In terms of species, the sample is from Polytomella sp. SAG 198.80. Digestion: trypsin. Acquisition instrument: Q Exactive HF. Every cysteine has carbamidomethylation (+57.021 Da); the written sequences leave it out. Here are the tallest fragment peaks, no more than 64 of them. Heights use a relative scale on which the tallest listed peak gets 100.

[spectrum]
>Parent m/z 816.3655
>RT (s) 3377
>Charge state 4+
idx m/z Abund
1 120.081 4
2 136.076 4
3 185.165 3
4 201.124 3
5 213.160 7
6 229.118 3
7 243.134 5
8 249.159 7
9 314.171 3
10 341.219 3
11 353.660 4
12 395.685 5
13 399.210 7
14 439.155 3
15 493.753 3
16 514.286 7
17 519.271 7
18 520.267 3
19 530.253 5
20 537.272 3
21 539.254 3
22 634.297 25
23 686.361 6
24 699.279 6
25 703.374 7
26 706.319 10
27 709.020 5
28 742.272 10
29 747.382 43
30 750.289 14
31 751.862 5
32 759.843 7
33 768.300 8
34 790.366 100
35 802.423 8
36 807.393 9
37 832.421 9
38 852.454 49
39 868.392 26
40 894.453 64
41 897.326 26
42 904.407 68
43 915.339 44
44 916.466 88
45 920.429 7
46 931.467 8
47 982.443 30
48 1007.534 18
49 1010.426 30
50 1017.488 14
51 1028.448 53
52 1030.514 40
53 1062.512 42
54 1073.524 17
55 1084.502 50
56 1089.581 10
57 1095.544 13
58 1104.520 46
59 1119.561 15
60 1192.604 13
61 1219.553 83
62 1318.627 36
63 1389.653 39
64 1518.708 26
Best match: EN[Deamidated]GHPYSEICNESIIEAVDSLNPYMHSR
Conf.: 0.95
Elemental formula: C138H208N38O50S2 | Explained intensity: 54% | Bonds covered: 15 of 27 | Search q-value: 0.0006 | Measured neutral mass: 3261.433 Da | Order taken from the database: E1-H4, P5-Y6, S7-E8, C10-E12, S13-I15, P23-Y24, H26-R28
Marked peaks: Imm-Y 136.076, int(SI) 201.124, int(EI) 243.134, int(IEA) 314.171, y6++ 395.685, y3 399.210, b4 439.155, y4 530.253, b6 699.279, y13++ 759.843, b7-H2O 768.300, y6 790.366, y14-H2O++ 807.393, b8-H2O 897.326, y7 904.407, b8 915.339, y16++ 916.466, b9-H2O 1010.426, y8 1017.488, b9 1028.448, y9 1104.520, y10 1219.553, y11 1318.627, y12 1389.653, y13 1518.708